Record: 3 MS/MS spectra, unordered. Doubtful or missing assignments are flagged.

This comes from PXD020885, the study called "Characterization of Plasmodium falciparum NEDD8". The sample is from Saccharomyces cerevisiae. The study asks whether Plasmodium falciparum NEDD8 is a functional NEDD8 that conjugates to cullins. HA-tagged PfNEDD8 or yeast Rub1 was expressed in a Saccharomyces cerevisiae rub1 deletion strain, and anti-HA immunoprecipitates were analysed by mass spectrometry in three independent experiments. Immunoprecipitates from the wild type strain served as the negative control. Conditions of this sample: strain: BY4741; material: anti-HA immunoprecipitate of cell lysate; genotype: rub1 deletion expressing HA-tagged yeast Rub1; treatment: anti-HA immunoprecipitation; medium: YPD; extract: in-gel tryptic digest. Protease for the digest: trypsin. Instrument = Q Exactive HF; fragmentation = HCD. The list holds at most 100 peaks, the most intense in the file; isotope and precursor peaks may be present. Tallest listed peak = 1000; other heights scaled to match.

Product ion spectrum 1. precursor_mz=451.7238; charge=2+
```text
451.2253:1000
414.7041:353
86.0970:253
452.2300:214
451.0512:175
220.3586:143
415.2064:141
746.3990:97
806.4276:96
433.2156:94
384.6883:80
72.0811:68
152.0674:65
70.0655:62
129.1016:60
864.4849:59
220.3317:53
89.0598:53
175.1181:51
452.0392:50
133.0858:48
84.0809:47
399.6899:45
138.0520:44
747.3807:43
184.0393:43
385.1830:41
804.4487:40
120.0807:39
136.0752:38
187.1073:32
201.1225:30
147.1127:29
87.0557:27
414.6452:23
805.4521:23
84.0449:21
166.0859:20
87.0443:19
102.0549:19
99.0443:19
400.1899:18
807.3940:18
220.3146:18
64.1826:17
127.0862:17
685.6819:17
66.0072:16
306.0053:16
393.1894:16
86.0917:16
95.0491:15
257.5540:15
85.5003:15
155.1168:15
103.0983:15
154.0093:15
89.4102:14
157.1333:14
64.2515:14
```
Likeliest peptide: unassigned

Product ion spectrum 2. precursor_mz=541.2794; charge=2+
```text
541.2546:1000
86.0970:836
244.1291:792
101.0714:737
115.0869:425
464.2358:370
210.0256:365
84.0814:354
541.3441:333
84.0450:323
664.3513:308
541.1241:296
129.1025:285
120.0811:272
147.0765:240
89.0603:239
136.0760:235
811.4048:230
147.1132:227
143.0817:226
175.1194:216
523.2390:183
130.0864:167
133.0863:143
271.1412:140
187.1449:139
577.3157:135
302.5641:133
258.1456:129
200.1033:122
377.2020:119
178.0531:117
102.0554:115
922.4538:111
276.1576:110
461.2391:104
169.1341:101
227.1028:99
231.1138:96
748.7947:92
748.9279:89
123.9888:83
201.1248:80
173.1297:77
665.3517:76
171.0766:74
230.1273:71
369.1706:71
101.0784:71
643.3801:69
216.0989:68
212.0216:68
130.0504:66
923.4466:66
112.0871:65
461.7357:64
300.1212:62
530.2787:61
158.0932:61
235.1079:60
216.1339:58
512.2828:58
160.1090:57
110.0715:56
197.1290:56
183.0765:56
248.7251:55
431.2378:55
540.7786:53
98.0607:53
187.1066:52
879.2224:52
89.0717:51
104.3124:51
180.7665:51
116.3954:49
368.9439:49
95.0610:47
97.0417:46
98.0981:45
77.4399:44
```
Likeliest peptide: AAQFSISTEK (confident)
Mods: none
Bonds covered: 8 of 9
Protein match: NEDD8-activating enzyme E1 catalytic subunit (UBA3, Q99344)
Species: Saccharomyces cerevisiae
Stretches of unproven order: none
Peaks accounted for:
imm(E-H2O) 84.0450
imm(K-NH3) 84.0814
imm(L/I) 86.0970
imm(Q) 101.0714
imm(E) 102.0554
a2+ 115.0869
imm(F) 120.0811
y1-H2O+ 129.1025
y1-NH3+ 130.0864
b2+ 143.0817
y1+ 147.1132
y2-H2O+ 258.1456
b3+ 271.1412
y2+ 276.1576
y3+ 377.2020
y8-H2O++ 461.2391
y4+ 464.2358
y5+ 577.3157
y6+ 664.3513
y6+ isotope 665.3517
y8-NH3+ 922.4538

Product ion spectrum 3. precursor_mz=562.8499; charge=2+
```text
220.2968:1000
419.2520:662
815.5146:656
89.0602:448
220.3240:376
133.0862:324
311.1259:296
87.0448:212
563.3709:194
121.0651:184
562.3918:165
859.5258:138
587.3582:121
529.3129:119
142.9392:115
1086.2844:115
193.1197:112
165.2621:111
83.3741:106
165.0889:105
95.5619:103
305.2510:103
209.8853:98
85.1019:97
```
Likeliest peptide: no confident match